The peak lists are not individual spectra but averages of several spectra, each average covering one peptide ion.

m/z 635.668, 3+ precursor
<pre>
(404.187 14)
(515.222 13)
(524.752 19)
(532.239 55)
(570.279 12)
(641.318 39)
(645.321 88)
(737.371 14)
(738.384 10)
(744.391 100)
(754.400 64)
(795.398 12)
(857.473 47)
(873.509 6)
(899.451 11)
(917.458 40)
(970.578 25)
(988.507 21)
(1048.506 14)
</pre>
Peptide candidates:
  QQALEAIYMIVLQDGGR (confidence 0.99)
Bonds covered: 9 of 16 | Order not fixed by the main ion series: Q1-E5, D14-R17
Fragment matches:
* 404.187 = y4+
* 515.222 = y5-NH3+
* 532.239 = y5+
* 570.279 = b5+
* 641.318 = b6+
* 645.321 = y6+
* 737.371 = b7-NH3+
* 738.384 = b7-NH3+ iso1
* 744.391 = y7+
* 754.400 = b7+
* 857.473 = y8+
* 899.451 = b8-H2O+
* 917.458 = b8+
* 988.507 = y9+
* 1048.506 = b9+

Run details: Sample from Zea mays. Fragmentation method: CID.